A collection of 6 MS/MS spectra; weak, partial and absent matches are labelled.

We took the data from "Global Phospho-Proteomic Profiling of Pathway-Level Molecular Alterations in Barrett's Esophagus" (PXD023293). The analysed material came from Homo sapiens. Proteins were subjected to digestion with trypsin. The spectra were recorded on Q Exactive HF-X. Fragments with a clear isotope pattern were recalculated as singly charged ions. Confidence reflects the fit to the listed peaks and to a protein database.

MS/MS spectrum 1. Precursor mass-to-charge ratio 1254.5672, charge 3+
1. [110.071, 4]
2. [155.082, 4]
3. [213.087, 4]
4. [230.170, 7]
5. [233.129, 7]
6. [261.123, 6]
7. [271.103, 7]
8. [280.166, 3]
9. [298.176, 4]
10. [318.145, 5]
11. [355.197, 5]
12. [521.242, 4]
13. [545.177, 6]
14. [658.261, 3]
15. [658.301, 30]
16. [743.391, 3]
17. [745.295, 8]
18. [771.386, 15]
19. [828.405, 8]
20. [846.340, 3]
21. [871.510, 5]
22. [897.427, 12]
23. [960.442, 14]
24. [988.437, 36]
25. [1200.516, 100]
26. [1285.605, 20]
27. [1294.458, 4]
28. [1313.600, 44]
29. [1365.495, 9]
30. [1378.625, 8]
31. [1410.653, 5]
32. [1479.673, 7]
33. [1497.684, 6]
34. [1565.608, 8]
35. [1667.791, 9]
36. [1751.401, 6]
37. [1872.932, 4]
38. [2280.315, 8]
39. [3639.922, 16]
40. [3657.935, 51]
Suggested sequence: (tmt)-MC(cam)HIGC(cam)PDIPSLGLGPYVSIAC(cam)C(cam)QTSLC(cam)NHD 0.99
Assigned peaks:
271.103	y2 +HD
545.177	y4 +C(cam)N
658.261	y5 +L
745.295	y6 +S
846.340	y7 +T
1294.458	y10 +C(cam)C(cam)Q
1365.495	y11 +A
1565.608	y13 +SI
521.242	b2 +(tmt)-MC(cam)
658.301	b3 +H
771.386	b4 +I
828.405	b5 +G
988.437	b6 +C(cam)
1200.516	b8 +PD
1313.600	b9 +I
1410.653	b10 +P
1497.684	b11 +S
1667.791	b13 +LG
1378.625	y25-H2O++
1479.673	b11-H2O
743.391	a4
960.442	a6
1285.605	a9
155.082	int GP
213.087	int PD
233.129	int PY-CO
261.123	int PY
280.166	int IPS-H2O
298.176	int IPS
318.145	int GPY
355.197	int PSLG
110.071	Imm-H
230.170	intact tag

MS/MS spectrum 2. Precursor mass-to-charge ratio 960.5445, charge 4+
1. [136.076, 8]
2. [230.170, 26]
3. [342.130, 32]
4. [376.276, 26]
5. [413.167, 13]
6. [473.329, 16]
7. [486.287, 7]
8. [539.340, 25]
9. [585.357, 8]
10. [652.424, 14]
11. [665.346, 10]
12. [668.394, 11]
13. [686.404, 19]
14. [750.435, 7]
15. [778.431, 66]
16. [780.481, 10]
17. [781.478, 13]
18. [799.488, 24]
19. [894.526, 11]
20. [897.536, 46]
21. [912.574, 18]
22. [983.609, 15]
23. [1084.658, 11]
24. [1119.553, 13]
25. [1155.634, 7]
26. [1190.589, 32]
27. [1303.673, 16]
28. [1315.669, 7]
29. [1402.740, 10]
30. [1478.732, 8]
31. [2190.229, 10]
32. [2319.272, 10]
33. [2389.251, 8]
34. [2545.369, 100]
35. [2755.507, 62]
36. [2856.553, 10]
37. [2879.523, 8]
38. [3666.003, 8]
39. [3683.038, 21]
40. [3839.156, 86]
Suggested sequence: (tmt)-QQVTILATPLPEESMK(tmt)QELQNLRDEIK(tmt) 0.90
Source protein: Syntaxin-4 (STX4, Q12846)
Assigned peaks:
376.276	y1 +K(tmt)
2190.229	y14
2319.272	y15 +E
2545.369	y17 +PE
2755.507	y19 +PL
2856.553	y20 +T
486.287	b2 +(tmt)-QQ
585.357	b3 +V
686.404	b4 +T
799.488	b5 +I
912.574	b6 +L
983.609	b7 +A
1084.658	b8 +T
668.394	b4-H2O
781.478	b5-H2O
3839.156	parent
230.170	intact tag

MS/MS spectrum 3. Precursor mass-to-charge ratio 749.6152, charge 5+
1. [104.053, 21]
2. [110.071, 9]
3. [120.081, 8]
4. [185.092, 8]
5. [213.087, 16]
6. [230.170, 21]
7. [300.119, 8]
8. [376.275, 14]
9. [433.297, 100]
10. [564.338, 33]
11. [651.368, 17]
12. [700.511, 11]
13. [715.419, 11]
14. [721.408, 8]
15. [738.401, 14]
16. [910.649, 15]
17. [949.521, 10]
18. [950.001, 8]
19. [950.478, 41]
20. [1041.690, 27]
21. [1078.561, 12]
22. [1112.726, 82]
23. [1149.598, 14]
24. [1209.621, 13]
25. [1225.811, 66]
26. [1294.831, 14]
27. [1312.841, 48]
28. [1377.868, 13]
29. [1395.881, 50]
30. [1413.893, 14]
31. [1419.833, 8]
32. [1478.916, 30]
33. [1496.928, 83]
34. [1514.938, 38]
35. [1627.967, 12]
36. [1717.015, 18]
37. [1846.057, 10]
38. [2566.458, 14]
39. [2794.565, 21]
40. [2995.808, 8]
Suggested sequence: (tmt)-K(tmt)LPLMALSTTMAESFK(tmt)ELDPDSSMGK(tmt) 0.99
Assigned peaks:
376.275	y1 +K(tmt)
433.297	y2 +G
564.338	y3 +M
651.368	y4 +S
738.401	y5 +S
950.478	y7 +PD
950.001	y13++
700.511	b2 +(tmt)-K(tmt)L
910.649	b4 +PL
1041.690	b5 +M
1112.726	b6 +A
1225.811	b7 +L
1312.841	b8 +S
1413.893	b9 +T
1514.938	b10 +T
1717.015	b12 +MA
1846.057	b13 +E
2566.458	b17
2794.565	b19 +LD
1294.831	b8-H2O
1395.881	b9-H2O
1496.928	b10-H2O
1627.967	b11-H2O
185.092	int DP-CO
213.087	int DP
300.119	int PDS
715.419	int K(tmt)ELD
721.408	int ESFK(tmt)
104.053	Imm-M
120.081	Imm-F
230.170	intact tag

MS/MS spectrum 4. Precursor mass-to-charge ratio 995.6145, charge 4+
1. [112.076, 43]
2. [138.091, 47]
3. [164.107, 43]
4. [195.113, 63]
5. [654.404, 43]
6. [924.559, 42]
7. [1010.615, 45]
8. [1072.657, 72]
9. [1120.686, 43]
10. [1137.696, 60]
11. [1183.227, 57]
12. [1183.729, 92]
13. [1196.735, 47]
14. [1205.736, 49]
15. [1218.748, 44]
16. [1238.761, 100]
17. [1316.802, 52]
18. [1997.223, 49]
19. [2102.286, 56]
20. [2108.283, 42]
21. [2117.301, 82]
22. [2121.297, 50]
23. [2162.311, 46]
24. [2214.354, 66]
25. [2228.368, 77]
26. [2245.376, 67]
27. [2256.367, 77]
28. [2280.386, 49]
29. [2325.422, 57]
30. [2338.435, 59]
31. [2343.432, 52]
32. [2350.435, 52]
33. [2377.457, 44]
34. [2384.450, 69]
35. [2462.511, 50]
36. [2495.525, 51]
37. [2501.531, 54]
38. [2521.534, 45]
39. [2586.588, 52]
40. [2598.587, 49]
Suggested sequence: unknown

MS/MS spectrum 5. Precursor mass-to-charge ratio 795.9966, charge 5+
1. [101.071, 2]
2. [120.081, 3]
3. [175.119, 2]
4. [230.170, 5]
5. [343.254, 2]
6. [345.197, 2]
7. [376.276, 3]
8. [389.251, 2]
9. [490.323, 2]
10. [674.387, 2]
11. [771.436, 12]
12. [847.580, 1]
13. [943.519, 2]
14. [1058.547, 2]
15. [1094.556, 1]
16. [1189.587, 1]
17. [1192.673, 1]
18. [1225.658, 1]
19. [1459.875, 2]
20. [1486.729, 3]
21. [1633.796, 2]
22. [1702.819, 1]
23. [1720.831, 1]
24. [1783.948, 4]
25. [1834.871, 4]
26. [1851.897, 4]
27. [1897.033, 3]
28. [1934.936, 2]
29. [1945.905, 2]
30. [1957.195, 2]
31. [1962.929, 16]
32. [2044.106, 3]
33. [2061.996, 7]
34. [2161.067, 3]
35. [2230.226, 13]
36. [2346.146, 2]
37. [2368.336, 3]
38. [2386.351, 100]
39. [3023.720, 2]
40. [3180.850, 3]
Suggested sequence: no reliable match

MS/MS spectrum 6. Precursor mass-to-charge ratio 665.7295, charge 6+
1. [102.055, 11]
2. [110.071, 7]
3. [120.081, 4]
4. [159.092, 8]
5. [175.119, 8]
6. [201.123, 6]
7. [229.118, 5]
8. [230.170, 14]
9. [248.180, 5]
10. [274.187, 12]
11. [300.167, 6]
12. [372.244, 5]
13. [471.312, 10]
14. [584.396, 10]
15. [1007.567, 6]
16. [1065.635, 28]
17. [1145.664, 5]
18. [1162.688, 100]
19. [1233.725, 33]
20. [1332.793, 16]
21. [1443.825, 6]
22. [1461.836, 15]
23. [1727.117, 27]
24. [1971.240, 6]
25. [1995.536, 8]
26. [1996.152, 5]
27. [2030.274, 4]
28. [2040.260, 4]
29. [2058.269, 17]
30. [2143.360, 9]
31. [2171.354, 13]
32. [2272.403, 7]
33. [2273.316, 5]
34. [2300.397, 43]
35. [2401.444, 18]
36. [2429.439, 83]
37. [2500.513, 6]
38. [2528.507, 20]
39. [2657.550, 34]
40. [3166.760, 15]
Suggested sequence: (tmt)-AAVLWELK(tmt)K(tmt)PFSIEEVEVAPPK(tmt)AHEVR 0.99
Assigned peaks:
175.119	y1 +R
274.187	y2 +V
1065.635	y7
1162.688	y8 +P
1233.725	y9 +A
1332.793	y10 +V
1461.836	y11 +E
372.244	b2 +(tmt)-AA
471.312	b3 +V
584.396	b4 +L
1727.117	b9
1971.240	b11 +PF
2058.269	b12 +S
2171.354	b13 +I
2300.397	b14 +E
2429.439	b15 +E
2528.507	b16 +V
2657.550	b17 +E
1145.664	y8-NH3
1443.825	y11-H2O
2040.260	b12-H2O
2030.274	a12
2143.360	a13
2272.403	a14
2401.444	a15
2500.513	a16
201.123	int SI
229.118	int EV
102.055	Imm-E
110.071	Imm-H
120.081	Imm-F
159.092	Imm-W
230.170	intact tag